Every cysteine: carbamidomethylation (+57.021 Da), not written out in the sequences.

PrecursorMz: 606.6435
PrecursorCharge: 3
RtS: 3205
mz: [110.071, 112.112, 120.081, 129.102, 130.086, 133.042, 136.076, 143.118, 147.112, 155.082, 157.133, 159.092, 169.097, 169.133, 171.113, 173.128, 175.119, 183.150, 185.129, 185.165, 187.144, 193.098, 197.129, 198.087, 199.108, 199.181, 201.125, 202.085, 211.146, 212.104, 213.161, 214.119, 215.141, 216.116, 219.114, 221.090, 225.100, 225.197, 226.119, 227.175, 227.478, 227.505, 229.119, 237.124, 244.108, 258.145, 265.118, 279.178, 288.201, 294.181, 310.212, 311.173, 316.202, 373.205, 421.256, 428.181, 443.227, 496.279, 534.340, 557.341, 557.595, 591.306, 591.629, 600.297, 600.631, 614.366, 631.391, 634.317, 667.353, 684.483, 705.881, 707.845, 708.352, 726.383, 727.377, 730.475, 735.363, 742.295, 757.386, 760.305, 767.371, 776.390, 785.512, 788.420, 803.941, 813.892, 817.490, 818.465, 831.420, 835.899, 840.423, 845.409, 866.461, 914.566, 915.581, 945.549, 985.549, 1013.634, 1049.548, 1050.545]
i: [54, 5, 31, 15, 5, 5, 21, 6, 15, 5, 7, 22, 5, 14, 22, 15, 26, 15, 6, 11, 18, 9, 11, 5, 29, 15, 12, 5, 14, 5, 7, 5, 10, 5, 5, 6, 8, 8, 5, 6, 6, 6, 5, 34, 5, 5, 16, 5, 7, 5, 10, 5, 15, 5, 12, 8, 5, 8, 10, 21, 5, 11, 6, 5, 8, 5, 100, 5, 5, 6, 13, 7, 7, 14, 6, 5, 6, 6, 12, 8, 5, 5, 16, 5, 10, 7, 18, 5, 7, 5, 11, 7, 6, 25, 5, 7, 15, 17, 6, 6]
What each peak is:
* 120.081 = immonium F
* 136.076 = immonium Y
* 175.119 = y1
* 237.124 = a2
* 265.118 = b2
* 310.212 = internal VPI
* 316.202 = y5++
* 421.256 = y3
* 428.181 = b3
* 534.340 = y4
* 614.366 = y5-NH3
* 631.391 = y5
* 742.295 = b7-H2O
* 760.305 = b7
* 817.490 = y7
* 945.549 = y8
Shortlist:
1) TYYMSGGLQSVPIVFR	0.99
Mods: none; Formula: C84H128N20O23S; Calculated mass: 1816.9182 Da; Mass error: -5.2 ppm; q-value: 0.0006; Source protein: Pyruvate dehydrogenase E1 component subunit beta, mitochondrial (PDHB, P11966); Stretches of unproven order: T1-Y2, M4-G7, S10-V11, V14-F15

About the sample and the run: This sample is of Bos taurus origin. Recorded for this sample: strain: Holstein; material: rumen epithelium. Protease used: trypsin. Instrument: Q Exactive HF; fragmentation: HCD.